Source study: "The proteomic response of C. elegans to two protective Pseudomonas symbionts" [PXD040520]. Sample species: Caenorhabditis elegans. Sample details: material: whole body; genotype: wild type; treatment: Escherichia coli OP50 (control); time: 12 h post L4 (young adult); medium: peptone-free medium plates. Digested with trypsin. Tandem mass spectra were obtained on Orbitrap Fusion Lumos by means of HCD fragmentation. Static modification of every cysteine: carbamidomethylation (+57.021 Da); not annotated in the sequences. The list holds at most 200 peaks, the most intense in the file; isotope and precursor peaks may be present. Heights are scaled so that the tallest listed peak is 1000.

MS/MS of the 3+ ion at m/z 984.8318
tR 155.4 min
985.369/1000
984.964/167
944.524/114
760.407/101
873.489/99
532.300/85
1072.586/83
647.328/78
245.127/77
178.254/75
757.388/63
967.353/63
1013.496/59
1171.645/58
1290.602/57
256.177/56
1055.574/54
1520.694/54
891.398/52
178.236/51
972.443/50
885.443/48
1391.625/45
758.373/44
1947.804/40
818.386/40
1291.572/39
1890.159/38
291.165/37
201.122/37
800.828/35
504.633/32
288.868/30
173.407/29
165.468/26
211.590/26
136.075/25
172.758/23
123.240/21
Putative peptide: RVPEFQQQNYTENFVQAILDAGLGSK, probability 99%
Modifications: none
Formula: C131H202N36O42
Calculated monoisotopic mass: 2951.4777 Da
Explained intensity: 38%
Backbone bonds with an ion: 15 of 25
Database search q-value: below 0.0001
Neutral mass: 2951.474 Da
Explained peaks: 944.524 is y10, 760.407 is y8, 873.489 is y9, 532.300 is y6, 1072.586 is y11, 647.328 is y7, 757.388 is b6, 1013.496 is b8, 1171.645 is y12, 1290.602 is b10, 256.177 is b2, 1055.574 is y11-NH3, 1520.694 is b12, 891.398 is b14++, 885.443 is b7, 1391.625 is b11, 291.165 is y3, 136.075 is imm Y